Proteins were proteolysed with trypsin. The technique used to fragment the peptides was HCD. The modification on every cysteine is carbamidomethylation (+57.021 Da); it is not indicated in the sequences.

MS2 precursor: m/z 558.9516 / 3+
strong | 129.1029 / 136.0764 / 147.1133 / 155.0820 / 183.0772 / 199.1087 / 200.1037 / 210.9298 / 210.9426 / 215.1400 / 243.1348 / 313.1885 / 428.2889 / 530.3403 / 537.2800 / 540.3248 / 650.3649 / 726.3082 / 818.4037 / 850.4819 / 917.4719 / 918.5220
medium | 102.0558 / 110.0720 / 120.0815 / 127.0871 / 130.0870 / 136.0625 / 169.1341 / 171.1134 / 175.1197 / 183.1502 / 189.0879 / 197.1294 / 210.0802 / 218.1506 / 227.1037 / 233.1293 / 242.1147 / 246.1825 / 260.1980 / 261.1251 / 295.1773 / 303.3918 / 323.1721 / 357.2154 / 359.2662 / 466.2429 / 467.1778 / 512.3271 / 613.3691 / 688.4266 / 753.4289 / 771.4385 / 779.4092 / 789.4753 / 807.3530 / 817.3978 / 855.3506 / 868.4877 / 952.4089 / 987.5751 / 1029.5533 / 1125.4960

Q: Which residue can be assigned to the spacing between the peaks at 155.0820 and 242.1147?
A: Observed difference: 87.0327. Matching residue: serine (S). Residue mass: 87.0320.

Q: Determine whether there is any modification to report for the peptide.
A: No modification to report.

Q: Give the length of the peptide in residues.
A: It has 17 residues.

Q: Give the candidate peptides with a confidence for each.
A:
1. GPSVTSYDPGTGQPIAK (confidence 99%)

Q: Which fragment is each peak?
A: 127.0871 (a2), 129.1029 (y1-H2O), 130.0870 (y1-NH3), 136.0764 (imm(Y)), 147.1133 (y1), 155.0820 (b2), 218.1506 (y2), 242.1147 (b3), 323.1721 (b4-H2O), 428.2889 (y4), 467.1778 (internal TSYD), 613.3691 (y6), 753.4289 (y8-H2O), 771.4385 (y8), 807.3530 (b8), 850.4819 (y9-H2O), 868.4877 (y9)

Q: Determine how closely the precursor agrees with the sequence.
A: Theory gives m/z 558.9493; the error is then +4.1 ppm.

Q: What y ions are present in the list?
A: y1, y2, y4, y6, y8 and y9.